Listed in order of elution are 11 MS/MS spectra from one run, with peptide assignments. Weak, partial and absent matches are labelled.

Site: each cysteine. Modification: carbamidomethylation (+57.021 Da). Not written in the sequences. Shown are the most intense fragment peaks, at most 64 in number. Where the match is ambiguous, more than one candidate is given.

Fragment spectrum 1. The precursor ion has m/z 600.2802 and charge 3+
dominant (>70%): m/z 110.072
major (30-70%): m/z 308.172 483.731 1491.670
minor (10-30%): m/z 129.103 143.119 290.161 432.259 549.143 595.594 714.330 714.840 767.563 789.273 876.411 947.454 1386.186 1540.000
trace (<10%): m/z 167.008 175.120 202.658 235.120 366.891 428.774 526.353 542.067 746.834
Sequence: AVHPYM(ox)HANNTDTVGR
Confidence in the match: probable, 90%
Mods: oxidation on M6
Molecular formula: C75H115N25O25S
Mass error: -1.6 ppm
Bonds covered: 5 of 15
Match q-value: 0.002
Species: Acanthamoeba castellanii
Measured neutral mass: 1797.819 Da
Fragment ions: y(1) 175.120 | y(4) 432.259 | y(8) 876.411 | y(9) 947.454 | y(13) 1491.670 | b(3) 308.172 | b(3)-H2O 290.161 | a(2) 143.119 | HP internal 235.120 | imm H 110.072

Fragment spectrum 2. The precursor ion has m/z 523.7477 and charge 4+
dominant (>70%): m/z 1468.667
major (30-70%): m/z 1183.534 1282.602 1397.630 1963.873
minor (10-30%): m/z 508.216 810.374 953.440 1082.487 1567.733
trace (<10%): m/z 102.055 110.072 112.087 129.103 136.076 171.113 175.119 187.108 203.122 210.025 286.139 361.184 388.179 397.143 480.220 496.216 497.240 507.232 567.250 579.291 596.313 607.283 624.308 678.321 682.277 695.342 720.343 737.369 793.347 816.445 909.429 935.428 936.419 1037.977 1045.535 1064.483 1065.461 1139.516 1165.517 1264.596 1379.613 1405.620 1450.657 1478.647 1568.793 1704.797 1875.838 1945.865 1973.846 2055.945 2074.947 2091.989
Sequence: KSGDHVADVTESEGYRGER
Confidence in the match: confident, 99%
Mods: none
Molecular formula: C85H134N28O34
Mass error: -0.0 ppm
Bonds covered: 13 of 18
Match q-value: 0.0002
Species: Acanthamoeba castellanii
Measured neutral mass: 2090.962 Da
Fragment ions: y(1) 175.119 | y(3) 361.184 | y(6) 737.369 | y(8) 953.440 | y(9) 1082.487 | y(10) 1183.534 | y(11) 1282.602 | y(12) 1397.630 | y(13) 1468.667 | y(14) 1567.733 | y(15) 1704.797 | y(16)³⁺ 607.283 | y(18) 1963.873 | b(4) 388.179 | b(6) 624.308 | b(7) 695.342 | b(8) 810.374 | y(6)-NH3 720.343 | y(8)-H2O 935.428 | y(8)-NH3 936.419 | y(9)-H2O 1064.483 | y(9)-NH3 1065.461 | y(10)-H2O 1165.517 | y(11)-H2O 1264.596 | y(12)-H2O 1379.613 | y(13)-H2O 1450.657 | y(18)-H2O 1945.865 | b(5)-H2O 507.232 | b(5)-NH3 508.216 | b(7)-NH3 678.321 | b(8)-NH3 793.347 | b(10)-NH3²⁺ 497.240 | a(6) 596.313 | VA internal 171.113 | VAD internal 286.139 | imm E 102.055 | imm H 110.072 | imm R-NH3 112.087 | imm Y 136.076

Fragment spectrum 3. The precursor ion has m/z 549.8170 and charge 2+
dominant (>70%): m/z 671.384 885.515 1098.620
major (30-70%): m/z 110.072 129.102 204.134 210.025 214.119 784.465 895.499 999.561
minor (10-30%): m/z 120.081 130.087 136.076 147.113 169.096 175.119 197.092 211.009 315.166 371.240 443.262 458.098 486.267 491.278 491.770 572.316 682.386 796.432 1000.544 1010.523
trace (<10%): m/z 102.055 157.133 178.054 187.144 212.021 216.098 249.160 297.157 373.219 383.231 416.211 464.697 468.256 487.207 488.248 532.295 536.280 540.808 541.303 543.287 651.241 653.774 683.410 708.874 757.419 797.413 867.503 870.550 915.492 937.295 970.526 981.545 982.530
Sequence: VNTLVRPDGK
Confidence in the match: confident, 99%
Mods: none
Molecular formula: C47H83N15O15
Mass error: +0.1 ppm
Bonds covered: 8 of 9
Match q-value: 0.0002
Species: Acanthamoeba castellanii
Measured neutral mass: 1097.619 Da
Fragment ions: y(1) 147.113 | y(2) 204.134 | y(4) 416.211 | y(5) 572.316 | y(6) 671.384 | y(7) 784.465 | y(8) 885.515 | y(8)²⁺ 443.262 | y(9) 999.561 | b(2) 214.119 | b(3) 315.166 | b(8) 895.499 | y(1)-H2O 129.102 | y(1)-NH3 130.087 | y(8)-H2O 867.503 | y(9)-H2O 981.545 | y(9)-NH3 982.530 | y(9)-H2O²⁺ 491.278 | y(9)-NH3²⁺ 491.770 | b(2)-NH3 197.092 | b(3)-H2O 297.157 | b(9)-NH3²⁺ 468.256 | p-H2O²⁺ 540.808 | p-NH3²⁺ 541.303 | p 1098.620 | NT internal 216.098

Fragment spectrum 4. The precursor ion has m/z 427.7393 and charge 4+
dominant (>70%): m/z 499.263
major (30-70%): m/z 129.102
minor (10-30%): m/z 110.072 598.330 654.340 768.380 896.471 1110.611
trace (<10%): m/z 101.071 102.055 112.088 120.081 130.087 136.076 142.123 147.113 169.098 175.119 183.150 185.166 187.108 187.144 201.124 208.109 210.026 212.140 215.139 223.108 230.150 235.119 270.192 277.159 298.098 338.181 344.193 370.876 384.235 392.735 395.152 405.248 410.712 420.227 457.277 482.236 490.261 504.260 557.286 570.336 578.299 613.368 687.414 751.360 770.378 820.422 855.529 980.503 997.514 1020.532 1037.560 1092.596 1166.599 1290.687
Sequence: QQKNVITVSDYLATK
Confidence in the match: probable, 90%
Mods: none
Molecular formula: C75H126N20O25
Mass error: +4.6 ppm
Bonds covered: 5 of 14
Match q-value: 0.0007
Species: Acanthamoeba castellanii
Measured neutral mass: 1706.928 Da
Fragment ions: y(1) 147.113 | y(8) 896.471 | y(9) 997.514 | y(10) 1110.611 | b(4) 499.263 | b(5) 598.330 | y(1)-H2O 129.102 | y(1)-NH3 130.087 | y(2)-H2O 230.150 | y(9)-NH3 980.503 | y(9)-H2O²⁺ 490.261 | y(10)-H2O 1092.596 | b(4)-NH3 482.236 | a(1) 101.071 | a(5) 570.336 | VS-H2O internal 169.098 | VS internal 187.108 | IT-CO internal 187.144 | TV internal 201.124 | IT internal 215.139 | imm Y 136.076

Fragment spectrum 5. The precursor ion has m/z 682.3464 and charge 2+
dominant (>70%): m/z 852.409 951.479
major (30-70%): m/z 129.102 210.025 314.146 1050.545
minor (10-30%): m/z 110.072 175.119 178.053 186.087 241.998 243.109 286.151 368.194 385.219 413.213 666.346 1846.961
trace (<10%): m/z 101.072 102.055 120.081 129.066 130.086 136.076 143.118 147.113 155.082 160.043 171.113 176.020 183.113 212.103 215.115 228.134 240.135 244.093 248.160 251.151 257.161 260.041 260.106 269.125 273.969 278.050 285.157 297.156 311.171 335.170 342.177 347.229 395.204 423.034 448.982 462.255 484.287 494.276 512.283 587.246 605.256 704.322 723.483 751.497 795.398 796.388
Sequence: GAGGAVVGEGFDVTK
Confidence in the match: confident, 99%
Mods: none
Molecular formula: C59H94N16O21
Mass error: +0.2 ppm
Bonds covered: 11 of 14
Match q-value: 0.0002
Species: Acanthamoeba castellanii
Measured neutral mass: 1362.678 Da
Fragment ions: y(1) 147.113 | y(2) 248.160 | y(3) 347.229 | y(4) 462.255 | y(6) 666.346 | y(8) 852.409 | y(9) 951.479 | y(10) 1050.545 | b(2) 129.066 | b(3) 186.087 | b(4) 243.109 | b(5) 314.146 | b(6) 413.213 | b(7) 512.283 | y(1)-H2O 129.102 | y(1)-NH3 130.086 | b(6)-H2O 395.204 | b(7)-H2O 494.276 | a(2) 101.072 | a(4) 215.115 | a(5) 286.151 | a(6) 385.219 | a(7) 484.287 | AV-CO internal 143.118 | AV internal 171.113 | GAV internal 228.134 | GEG internal 244.093 | GGAV internal 285.157 | imm E 102.055 | imm F 120.081

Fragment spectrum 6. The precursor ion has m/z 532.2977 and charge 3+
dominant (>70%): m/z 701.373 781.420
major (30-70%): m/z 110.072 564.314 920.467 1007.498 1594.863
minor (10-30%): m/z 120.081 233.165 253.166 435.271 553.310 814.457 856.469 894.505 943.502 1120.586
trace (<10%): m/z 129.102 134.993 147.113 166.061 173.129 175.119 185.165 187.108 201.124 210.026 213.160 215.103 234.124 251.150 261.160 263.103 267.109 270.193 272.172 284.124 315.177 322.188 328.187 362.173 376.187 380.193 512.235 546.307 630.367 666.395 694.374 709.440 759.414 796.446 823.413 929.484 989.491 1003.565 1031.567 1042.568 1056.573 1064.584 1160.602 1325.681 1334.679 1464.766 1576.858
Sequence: IRPADLDIHELFR
Confidence in the match: confident, 99%
Mods: none
Molecular formula: C72H115N21O20
Mass error: +5.4 ppm
Bonds covered: 9 of 12
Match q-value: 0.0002
Species: Acanthamoeba castellanii
Measured neutral mass: 1593.871 Da
Fragment ions: y(1) 175.119 | y(2) 322.188 | y(3) 435.271 | y(4) 564.314 | y(5) 701.373 | y(6) 814.457 | y(7) 929.484 | y(8) 1042.568 | y(11) 1325.681 | b(2) 270.193 | b(5) 553.310 | b(6) 666.395 | b(7) 781.420 | b(8) 894.505 | b(9) 1031.567 | b(10) 1160.602 | y(4)-H2O 546.307 | y(6)-H2O 796.446 | y(12)-NH3 1464.766 | b(2)-NH3 253.166 | a(9) 1003.565 | p 1594.863 | IH internal 251.150 | HE internal 267.109 | PAD internal 284.124 | IHE internal 380.193 | PADLD internal 512.235 | imm H 110.072 | imm F 120.081
Apparently also in the isolation window: LFDVISPEM(ox)FKPR/3 at m/z 532.28, with b(2) 261.160 | y(2) 272.172 | b(3) 376.187 | y(5) 694.374 | y(6) 823.413 | y(7) 920.467 | y(8) 1007.498 | y(9) 1120.586 | y(11) 1334.679

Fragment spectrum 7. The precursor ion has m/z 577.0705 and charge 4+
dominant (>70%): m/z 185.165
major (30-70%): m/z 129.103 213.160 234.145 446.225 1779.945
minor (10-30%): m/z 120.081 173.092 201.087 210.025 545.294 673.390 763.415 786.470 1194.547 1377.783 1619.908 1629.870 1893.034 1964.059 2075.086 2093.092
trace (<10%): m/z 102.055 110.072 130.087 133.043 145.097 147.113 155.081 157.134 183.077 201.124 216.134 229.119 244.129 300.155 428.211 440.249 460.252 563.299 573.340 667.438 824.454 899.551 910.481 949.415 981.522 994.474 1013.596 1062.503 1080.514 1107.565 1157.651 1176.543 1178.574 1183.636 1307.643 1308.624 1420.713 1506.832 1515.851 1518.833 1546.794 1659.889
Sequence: LVEALCLEHNINLIKVPDSK
Confidence in the match: confident, 99%
Mods: only the fixed ones
Molecular formula: C102H173N27O31S
Mass error: +0.8 ppm
Bonds covered: 15 of 19
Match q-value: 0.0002
Species: Acanthamoeba castellanii
Measured neutral mass: 2304.253 Da
Fragment ions: y(1) 147.113 | y(2) 234.145 | y(4) 446.225 | y(5) 545.294 | y(6) 673.390 | y(7) 786.470 | y(8) 899.551 | y(9) 1013.596 | y(12) 1377.783 | y(13) 1506.832 | y(14) 1619.908 | y(15) 1779.945 | y(16) 1893.034 | y(17) 1964.059 | y(18) 2093.092 | b(2) 213.160 | y(1)-H2O 129.103 | y(1)-NH3 130.087 | y(2)-H2O 216.134 | y(4)-H2O 428.211 | y(18)-H2O 2075.086 | b(8)-H2O 910.481 | a(2) 185.165 | EA-CO internal 173.092 | EA-H2O internal 183.077 | EA internal 201.087 | VE-CO internal 201.124 | VE internal 229.119 | VEA internal 300.155 | KVPD internal 440.249 | imm E 102.055 | imm H 110.072 | imm C(cam) 133.043

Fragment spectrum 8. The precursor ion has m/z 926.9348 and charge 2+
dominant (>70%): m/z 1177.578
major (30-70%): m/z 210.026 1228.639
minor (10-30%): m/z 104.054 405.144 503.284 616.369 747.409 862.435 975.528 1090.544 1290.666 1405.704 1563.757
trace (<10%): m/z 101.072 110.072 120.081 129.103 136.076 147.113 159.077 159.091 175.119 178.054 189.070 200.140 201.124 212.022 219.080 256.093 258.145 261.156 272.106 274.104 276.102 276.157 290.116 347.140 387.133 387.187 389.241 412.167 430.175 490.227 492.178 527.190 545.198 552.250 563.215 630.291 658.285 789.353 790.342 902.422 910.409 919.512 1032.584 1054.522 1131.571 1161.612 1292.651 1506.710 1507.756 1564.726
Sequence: ASMGTDISDLDMLNIEK
Confidence in the match: confident, 99%
Mods: none
Molecular formula: C76H129N19O30S2
Mass error: -2.4 ppm
Bonds covered: 15 of 16
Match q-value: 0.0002
Species: Acanthamoeba castellanii
Measured neutral mass: 1851.855 Da
Fragment ions: y(1) 147.113 | y(2) 276.157 | y(3) 389.241 | y(4) 503.284 | y(5) 616.369 | y(6) 747.409 | y(7) 862.435 | y(8) 975.528 | y(9) 1090.544 | y(10) 1177.578 | y(11) 1290.666 | y(12) 1405.704 | y(14) 1563.757 | b(2) 159.077 | b(3) 290.116 | b(4) 347.140 | b(6) 563.215 | y(1)-H2O 129.103 | y(2)-H2O 258.145 | b(3)-H2O 272.106 | b(5)-H2O 430.175 | b(7)-H2O 658.285 | MG internal 189.070 | IS internal 201.124 | SM internal 219.080 | GTD-H2O internal 256.093 | GTD internal 274.104 | SMG internal 276.102 | GTDI internal 387.187 | MGTD internal 405.144 | imm M 104.054

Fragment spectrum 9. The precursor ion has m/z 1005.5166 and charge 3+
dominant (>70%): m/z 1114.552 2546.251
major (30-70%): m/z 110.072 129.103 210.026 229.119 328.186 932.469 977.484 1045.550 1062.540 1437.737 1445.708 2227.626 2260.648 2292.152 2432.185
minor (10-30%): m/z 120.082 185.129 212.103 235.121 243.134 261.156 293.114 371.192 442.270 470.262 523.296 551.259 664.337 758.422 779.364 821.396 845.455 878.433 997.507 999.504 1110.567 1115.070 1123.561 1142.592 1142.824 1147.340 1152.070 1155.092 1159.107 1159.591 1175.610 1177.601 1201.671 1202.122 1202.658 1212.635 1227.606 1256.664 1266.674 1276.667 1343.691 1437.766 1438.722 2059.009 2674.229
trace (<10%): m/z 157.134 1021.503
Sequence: ALEGVIMELKDCAFPLLHGVTASSDVNK
Confidence in the match: probable, 90%
Mods: only the fixed ones
Molecular formula: C132H216N34O42S2
Mass error: +0.9 ppm
Bonds covered: 10 of 27
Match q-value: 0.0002
Species: Acanthamoeba castellanii
Measured neutral mass: 3013.528 Da
Fragment ions: y(2) 261.156 | y(8) 821.396 | y(10) 977.484 | y(11) 1114.552 | y(14) 1437.766 | y(19) 2059.009 | y(22) 2432.185 | b(2) 185.129 | b(4) 371.192 | b(5) 470.262 | y(1)-H2O 129.103 | y(19)-NH3²⁺ 1021.503 | a(2) 157.134 | p-H2O³⁺ 999.504 | imm H 110.072 | imm F 120.082

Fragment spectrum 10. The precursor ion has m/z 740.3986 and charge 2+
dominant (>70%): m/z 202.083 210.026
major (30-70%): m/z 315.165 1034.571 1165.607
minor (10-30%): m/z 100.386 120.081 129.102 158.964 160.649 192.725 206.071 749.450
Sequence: SNLMDAVSFVLGVK
Confidence in the match: probable, 90%
Mods: none
Molecular formula: C66H110N16O20S
Mass error: +1.6 ppm
Bonds covered: 4 of 13
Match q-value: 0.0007
Species: Acanthamoeba castellanii
Measured neutral mass: 1478.783 Da
Fragment ions: y(7) 749.450 | y(10) 1034.571 | y(11) 1165.607 | b(2) 202.083 | b(3) 315.165 | y(1)-H2O 129.102 | imm F 120.081

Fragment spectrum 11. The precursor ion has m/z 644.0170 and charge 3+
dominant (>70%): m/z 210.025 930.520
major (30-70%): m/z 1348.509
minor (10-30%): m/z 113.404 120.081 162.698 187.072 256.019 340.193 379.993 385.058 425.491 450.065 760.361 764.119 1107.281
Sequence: ADNMIIQTINLLDTLNK
Confidence in the match: possible, 60%
Other contenders: other, possible, 40%
Measured neutral mass: 1929.029 Da
Fragment ions: y(8) 930.520 | b(2) 187.072

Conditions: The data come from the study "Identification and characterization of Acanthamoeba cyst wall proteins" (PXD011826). Material from Acanthamoeba castellanii str. Neff was analysed. Recorded for this sample: strain: Neff; material: purified mature cyst walls. The proteins underwent trypsin digestion.